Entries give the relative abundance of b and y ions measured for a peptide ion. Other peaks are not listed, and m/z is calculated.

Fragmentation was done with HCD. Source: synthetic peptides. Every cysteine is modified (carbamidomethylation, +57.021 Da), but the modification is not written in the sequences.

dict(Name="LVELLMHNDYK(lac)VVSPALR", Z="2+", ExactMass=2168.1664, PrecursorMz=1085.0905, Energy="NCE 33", peaks=[(175.119, 93, "y1"), (213.160, 72, "b2"), (342.202, 100, "b3"), (455.286, 65, "b4"), (456.293, 59, "y4"), (543.325, 65, "y5"), (642.393, 25, "y6"), (735.889, 33, "y12^2+"), (1333.711, 55, "y11"), (1470.770, 58, "y12"), (1601.810, 37, "y13")])

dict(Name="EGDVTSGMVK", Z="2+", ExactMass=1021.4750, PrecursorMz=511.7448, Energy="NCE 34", peaks=[(147.113, 46, "y1"), (187.071, 6, "b2"), (246.181, 24, "y2"), (302.098, 10, "b3"), (377.222, 4, "y3"), (434.243, 16, "y4"), (447.223, 2, "y9^2+"), (502.214, 3, "b5"), (521.275, 48, "y5"), (622.323, 100, "y6"), (721.391, 13, "y7"), (836.418, 11, "y8"), (893.440, 11, "y9")])

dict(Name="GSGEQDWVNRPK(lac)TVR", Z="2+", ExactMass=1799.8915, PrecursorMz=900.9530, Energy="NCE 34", peaks=[(175.119, 48, "y1"), (274.187, 4, "y2"), (331.125, 4, "b4"), (375.235, 6, "y3"), (574.210, 4, "b6"), (614.352, 100, "y9^2+"), (672.404, 25, "y5"), (735.894, 19, "y11^2+"), (828.926, 6, "y13^2+"), (859.358, 5, "b8"), (1129.502, 7, "b10"), (1626.787, 6, "b14")])

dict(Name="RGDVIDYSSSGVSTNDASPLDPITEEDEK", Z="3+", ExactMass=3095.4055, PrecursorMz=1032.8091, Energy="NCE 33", peaks=[(147.113, 9, "y1"), (276.155, 11, "y2"), (329.157, 10, "b3"), (391.182, 7, "y3"), (428.225, 7, "b4"), (520.225, 8, "y4"), (541.309, 19, "b5"), (643.312, 12, "y11^2+"), (649.268, 11, "y5"), (656.336, 45, "b6"), (750.315, 30, "y6"), (819.400, 24, "b7"), (906.432, 15, "b8"), (960.452, 100, "y8"), (993.464, 12, "b9"), (1075.479, 29, "y9"), (1080.496, 9, "b10"), (1137.517, 31, "b11"), (1139.514, 9, "y22^2+"), (1188.563, 10, "y10"), (1236.585, 35, "b12"), (1285.616, 56, "y11"), (1323.618, 14, "b13"), (1372.648, 13, "y12"), (1653.735, 11, "b16"), (1724.772, 9, "b17"), (1811.804, 9, "b18")])

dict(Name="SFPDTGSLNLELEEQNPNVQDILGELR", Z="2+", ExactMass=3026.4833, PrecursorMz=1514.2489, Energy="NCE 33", peaks=[(175.119, 21, "y1"), (288.203, 24, "y2"), (474.267, 32, "y4"), (587.351, 15, "y5"), (700.435, 59, "y6"), (815.462, 18, "y7"), (943.521, 42, "y8"), (1253.685, 100, "y11"), (1367.728, 28, "y12")])

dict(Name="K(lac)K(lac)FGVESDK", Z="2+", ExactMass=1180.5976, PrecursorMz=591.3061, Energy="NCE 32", peaks=[(147.113, 51, "y1"), (262.140, 11, "y2"), (349.172, 26, "y3"), (401.239, 49, "b2"), (417.224, 8, "b6^2+"), (478.214, 40, "y4"), (491.248, 3, "y8^2+"), (548.308, 78, "b3"), (577.283, 3, "y5"), (605.329, 4, "b4"), (634.304, 38, "y6"), (704.398, 11, "b5"), (781.373, 100, "y7"), (833.440, 8, "b6"), (920.472, 3, "b7"), (981.489, 17, "y8")])